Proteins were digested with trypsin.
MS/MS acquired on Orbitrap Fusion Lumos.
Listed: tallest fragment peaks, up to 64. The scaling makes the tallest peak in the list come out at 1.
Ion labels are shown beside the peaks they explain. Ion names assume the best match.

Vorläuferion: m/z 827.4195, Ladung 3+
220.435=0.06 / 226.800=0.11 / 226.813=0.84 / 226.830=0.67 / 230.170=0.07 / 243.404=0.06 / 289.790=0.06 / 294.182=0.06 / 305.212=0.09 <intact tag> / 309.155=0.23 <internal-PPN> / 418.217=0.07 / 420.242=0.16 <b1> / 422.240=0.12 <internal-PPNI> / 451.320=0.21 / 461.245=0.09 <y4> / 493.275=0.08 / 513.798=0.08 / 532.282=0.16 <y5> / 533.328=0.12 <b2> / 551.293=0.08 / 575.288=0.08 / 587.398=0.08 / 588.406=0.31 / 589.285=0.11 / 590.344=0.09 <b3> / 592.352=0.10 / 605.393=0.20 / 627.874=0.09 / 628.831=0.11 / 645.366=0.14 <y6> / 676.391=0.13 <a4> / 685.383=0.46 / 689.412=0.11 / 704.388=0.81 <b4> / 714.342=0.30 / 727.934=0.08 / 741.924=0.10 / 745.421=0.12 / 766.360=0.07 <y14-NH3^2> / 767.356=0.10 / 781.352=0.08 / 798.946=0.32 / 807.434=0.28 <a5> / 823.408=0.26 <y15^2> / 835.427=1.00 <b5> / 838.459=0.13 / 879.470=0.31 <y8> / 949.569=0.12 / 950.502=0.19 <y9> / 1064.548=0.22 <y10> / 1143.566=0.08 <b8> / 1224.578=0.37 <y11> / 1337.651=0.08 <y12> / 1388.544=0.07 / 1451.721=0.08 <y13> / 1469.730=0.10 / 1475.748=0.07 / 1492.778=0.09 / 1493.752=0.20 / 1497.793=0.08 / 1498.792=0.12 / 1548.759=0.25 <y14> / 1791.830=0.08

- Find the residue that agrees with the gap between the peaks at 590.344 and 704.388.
  The peaks are 114.044 apart, matching asparagine (N) with residue mass 114.043.

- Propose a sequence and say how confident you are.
  [TMTpro]-DLGNMPPNIC[Carbamidomethyl]NAAYLASQAR
ID confidence: 99%

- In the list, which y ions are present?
  y4, y5, y6, y8, y9, y10, y11, y12, y13, y14 and y15.

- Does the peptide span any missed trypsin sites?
  There are none.

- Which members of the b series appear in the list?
  b1, b2, b3, b4, b5 and b8.

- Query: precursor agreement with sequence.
  Using the theoretical m/z of 827.4164, one obtains an error of +3.8 ppm.